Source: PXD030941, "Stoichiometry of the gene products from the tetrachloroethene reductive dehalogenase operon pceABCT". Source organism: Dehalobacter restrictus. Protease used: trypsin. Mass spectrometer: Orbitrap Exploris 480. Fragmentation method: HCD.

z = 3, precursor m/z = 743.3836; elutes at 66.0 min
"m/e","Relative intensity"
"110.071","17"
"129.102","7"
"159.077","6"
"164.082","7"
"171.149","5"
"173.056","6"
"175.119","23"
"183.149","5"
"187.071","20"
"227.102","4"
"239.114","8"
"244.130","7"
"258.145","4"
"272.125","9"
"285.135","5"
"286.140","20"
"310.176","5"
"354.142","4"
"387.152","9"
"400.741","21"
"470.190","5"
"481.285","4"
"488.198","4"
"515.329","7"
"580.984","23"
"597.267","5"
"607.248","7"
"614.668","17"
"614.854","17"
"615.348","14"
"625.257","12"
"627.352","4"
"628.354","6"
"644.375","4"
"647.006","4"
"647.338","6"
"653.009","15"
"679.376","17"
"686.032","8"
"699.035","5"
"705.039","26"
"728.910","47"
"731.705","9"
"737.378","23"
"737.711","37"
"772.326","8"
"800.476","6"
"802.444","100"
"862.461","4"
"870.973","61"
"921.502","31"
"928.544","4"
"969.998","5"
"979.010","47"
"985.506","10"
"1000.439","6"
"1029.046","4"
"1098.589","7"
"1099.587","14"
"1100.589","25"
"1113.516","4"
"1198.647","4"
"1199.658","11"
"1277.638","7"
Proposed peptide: N(deam)GVDTHFVELLSDREQIVR
Probability correct: 99%
Other possibilities: none found
PTMs: deamidation on N1
Molecular formula: C96H154N28O33
Calculated monoisotopic mass: 2227.1233 Da
Bonds covered: 14 of 18
Protein: Phosphoribosylaminoimidazole-succinocarboxamide synthase (purC, A0A857DIU4)
Position in protein: 64-82
Residues the ladder does not order: L11-D13, Q16-V18
Identified fragments: 110.071 H immonium, 173.056 b2+, 175.119 y1+, 239.114 int TH, 244.130 a3+, 272.125 b3+, 285.135 int HF, 354.142 int DTH, 387.152 b4+, 400.741 y6++, 470.190 b5-H2O+, 488.198 b5+, 515.329 y4+, 597.267 a6+, 607.248 b6-H2O+, 614.854 y10++, 625.257 b6+, 627.352 y5-NH3+, 644.375 y5+, 653.009 y16+++, 679.376 y11++, 686.032 y17+++, 705.039 y18+++, 728.910 y12++, 737.378 precursor-H2O+++, 737.711 precursor-NH3+++, 772.326 b7+, 800.476 y6+, 802.444 y13++, 862.461 y14-NH3++, 870.973 y14++, 921.502 y15++, 969.998 y16-H2O++, 979.010 y16++, 985.506 y8-NH3+, 1000.439 b9+, 1098.589 y9-NH3+, 1113.516 b10+